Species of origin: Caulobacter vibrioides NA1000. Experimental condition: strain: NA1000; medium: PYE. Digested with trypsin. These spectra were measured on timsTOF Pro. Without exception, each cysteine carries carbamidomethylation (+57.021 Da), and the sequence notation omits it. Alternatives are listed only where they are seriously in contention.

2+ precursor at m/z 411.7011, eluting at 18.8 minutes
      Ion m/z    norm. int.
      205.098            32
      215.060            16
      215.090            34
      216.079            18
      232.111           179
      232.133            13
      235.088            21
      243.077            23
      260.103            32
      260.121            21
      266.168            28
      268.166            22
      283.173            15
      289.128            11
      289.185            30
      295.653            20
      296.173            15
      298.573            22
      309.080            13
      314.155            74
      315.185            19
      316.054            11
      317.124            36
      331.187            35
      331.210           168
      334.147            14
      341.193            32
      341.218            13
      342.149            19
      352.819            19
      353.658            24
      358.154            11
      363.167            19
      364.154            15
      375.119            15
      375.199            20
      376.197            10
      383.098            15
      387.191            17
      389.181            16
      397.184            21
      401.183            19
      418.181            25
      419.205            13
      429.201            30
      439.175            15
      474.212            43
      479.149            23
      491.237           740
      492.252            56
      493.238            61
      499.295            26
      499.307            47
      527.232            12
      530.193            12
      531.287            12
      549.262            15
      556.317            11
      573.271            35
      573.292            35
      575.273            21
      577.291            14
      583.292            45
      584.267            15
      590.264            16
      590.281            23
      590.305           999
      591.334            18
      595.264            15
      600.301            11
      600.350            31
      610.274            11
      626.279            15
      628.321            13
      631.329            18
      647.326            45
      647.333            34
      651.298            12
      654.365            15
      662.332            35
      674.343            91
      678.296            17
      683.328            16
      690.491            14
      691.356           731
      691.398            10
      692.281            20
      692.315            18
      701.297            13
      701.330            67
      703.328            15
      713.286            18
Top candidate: MTVCVGR - highly likely
Mods: only the fixed ones; Elemental formula: C32H59N11O10S2; Order taken from the database: V5-R7
Fragment annotation: {"331.210": "y_3", "491.237": "y_4", "590.305": "y_5", "295.653": "y_5^2", "691.356": "y_6", "474.212": "y_4-NH3", "573.292": "y_5-NH3", "314.155": "b_3-H2O", "205.098": "a_2", "232.111": "VC-CO internal", "260.103": "VC internal", "317.124": "CVG internal"}